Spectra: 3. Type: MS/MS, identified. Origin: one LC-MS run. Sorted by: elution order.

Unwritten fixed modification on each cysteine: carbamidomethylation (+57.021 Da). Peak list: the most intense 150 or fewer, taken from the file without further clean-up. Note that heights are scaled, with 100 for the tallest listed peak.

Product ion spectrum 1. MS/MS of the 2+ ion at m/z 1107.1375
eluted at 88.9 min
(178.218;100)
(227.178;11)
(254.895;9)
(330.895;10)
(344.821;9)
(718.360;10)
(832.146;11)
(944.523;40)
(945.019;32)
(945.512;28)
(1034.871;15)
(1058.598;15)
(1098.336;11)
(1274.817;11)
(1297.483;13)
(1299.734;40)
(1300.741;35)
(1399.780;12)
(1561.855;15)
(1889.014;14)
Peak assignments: 1058.598 y9, 1299.734 y12 +GAI, 1561.855 y14 +YV, 944.523 y17²⁺ +PTQ, 227.178 b2 +LL, 945.019 y17²⁺ 13C, 1300.741 y12 13C
Top hit: LLVPTQYVGAIIGK[+114.0429]EGATIR
Certainty: 0.90
Alternatives: nothing close
Calculated mass: 2212.2580 Da | Protein: Insulin-like growth factor 2 mRNA-binding protein 1 (IGF2BP1, Q9NZI8) | Residues: 200-219 | Neutral mass: 2212.260 Da

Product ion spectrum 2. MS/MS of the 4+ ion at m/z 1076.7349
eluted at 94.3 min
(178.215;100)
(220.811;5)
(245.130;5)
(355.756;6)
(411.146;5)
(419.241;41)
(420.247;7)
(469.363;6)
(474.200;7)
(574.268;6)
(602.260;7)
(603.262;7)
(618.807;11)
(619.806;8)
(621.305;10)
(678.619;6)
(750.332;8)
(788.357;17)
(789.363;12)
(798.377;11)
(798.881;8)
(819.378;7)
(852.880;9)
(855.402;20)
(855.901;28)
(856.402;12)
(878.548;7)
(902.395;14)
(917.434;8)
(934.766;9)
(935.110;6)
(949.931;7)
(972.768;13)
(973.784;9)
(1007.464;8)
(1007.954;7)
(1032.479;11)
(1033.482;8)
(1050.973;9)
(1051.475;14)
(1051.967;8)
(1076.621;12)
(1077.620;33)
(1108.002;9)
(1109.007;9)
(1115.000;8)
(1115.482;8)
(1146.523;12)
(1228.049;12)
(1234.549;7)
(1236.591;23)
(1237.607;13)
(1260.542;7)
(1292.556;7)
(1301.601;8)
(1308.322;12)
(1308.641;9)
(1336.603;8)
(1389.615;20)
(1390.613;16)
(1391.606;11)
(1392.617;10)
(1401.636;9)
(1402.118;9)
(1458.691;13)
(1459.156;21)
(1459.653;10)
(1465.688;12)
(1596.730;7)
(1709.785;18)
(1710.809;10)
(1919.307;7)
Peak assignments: 419.241 y3 +PFR, 621.305 y5 +SD, 750.332 y6 +E, 1236.591 y9 +PFK[+114.0429], 618.807 y9²⁺, 1465.688 y12 +GGD, 1709.785 y14 +PF, 855.402 y14²⁺, 1108.002 y19²⁺, 788.357 b8, 1032.479 b10 +PF, 1389.615 b13 +QND, 852.880 b16²⁺ +PFA, 1146.523 b21²⁺, 798.377 y13-NH3²⁺, 474.200 int NDPF, 602.260 int PFQND, 420.247 y3 13C, 789.363 b8 13C, 798.881 y13-NH3²⁺ 13C, 855.901 y14²⁺ 13C, 856.402 y14²⁺ 13C2, 1033.482 b10 13C, 1390.613 b13 13C, 1391.606 b13 13C2, 1392.617 b13 13C3
Top hit: GADPFKGDPFQNDPFAEQQTTSTDPFGGDPFK[+114.0429]ESDPFR
Certainty: 0.90
Alternatives: nothing close
Calculated mass: 4302.9043 Da | Protein: Epidermal growth factor receptor substrate 15-like 1 (EPS15L1, Q9UBC2) | Residues: 633-670 | Neutral mass: 4302.910 Da

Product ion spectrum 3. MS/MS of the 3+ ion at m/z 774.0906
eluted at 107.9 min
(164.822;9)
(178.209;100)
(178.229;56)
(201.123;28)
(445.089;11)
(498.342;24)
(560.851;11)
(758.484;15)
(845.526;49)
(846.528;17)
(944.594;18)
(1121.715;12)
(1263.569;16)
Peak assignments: 498.342 y4, 758.484 y6 +FI, 845.526 y7 +S, 944.594 y8 +V, 201.123 a2, 846.528 y7 13C
Top hit: DIVTESNK[+114.0429]FDLVSFIPLLR
Certainty: 0.90
Alternatives: nothing close
Calculated mass: 2319.2474 Da | Protein: Protein VAC14 homolog (VAC14, Q08AM6) | Residues: 163-181 | Neutral mass: 2319.250 Da

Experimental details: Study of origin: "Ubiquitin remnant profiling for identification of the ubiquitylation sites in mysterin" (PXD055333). The material is from Homo sapiens. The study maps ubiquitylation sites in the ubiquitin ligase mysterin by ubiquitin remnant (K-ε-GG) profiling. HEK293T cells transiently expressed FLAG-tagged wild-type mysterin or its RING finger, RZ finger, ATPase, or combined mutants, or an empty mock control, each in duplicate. Sample conditions: strain: HEK293T; material: cells; extract: K-ε-GG ubiquitin remnant peptide enrichment. For digestion, trypsin was used. Instrument used: Orbitrap Fusion Lumos. Fragmentation used: HCD.